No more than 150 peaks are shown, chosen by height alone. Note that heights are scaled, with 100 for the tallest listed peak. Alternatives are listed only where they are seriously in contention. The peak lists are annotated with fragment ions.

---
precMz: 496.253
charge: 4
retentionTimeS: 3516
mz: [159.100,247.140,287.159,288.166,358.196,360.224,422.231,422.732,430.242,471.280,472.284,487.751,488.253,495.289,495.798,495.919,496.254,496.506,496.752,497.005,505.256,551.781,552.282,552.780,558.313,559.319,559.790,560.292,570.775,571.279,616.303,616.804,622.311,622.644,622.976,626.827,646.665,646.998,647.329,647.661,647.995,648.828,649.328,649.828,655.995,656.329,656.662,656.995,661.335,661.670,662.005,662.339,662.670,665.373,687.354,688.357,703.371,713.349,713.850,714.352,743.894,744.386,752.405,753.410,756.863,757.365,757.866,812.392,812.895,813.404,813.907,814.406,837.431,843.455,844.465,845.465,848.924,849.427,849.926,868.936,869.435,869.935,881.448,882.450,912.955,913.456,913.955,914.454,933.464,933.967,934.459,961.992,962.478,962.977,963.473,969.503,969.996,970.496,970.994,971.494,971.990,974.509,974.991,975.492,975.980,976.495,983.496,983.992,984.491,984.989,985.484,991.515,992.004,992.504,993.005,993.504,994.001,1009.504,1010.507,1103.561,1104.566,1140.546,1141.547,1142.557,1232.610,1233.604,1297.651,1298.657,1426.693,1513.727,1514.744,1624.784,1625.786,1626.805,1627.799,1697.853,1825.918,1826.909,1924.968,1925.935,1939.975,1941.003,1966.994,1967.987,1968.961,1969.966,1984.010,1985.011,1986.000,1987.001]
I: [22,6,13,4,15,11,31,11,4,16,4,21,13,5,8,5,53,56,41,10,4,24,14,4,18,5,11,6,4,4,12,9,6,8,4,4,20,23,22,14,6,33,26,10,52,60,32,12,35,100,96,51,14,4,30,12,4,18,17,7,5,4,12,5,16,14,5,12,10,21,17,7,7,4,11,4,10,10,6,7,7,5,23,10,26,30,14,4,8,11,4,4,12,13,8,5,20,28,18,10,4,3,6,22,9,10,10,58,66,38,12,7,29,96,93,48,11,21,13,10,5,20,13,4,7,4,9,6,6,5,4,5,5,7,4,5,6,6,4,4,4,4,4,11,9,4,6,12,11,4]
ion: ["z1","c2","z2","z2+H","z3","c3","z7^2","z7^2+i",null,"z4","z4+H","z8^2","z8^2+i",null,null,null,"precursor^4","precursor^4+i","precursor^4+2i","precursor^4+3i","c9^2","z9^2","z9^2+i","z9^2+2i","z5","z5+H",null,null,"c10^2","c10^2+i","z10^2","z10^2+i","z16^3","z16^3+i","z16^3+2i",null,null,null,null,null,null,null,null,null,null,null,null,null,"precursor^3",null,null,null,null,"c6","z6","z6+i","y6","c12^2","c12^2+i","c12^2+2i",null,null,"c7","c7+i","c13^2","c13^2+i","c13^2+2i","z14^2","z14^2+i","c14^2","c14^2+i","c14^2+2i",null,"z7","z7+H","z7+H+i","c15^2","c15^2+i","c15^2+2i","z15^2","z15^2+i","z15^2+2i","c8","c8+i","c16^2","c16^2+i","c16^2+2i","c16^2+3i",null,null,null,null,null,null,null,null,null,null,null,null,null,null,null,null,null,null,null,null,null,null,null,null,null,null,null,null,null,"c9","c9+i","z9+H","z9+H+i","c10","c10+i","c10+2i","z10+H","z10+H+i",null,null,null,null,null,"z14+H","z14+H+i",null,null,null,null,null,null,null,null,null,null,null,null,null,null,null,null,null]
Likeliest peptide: TQLAPHSEQMRESLAQR
ID confidence: 99%
Modifications: none
Chemical formula: C81H136N28O28S
Cleavages seen: 14 of 16
Species: Mus musculus

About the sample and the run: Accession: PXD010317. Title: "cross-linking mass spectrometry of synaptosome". The sample was sourced from Mus musculus. Conditions of this sample: run type: fraction series; strain: C57BL/6; material: hippocampus; extract: synaptosome fraction; treatment: DSSO cross-linking; fraction: SCX fraction 19. Digestion: trypsin. Spectra from LTQ Orbitrap Elite, fragmentation method ETD.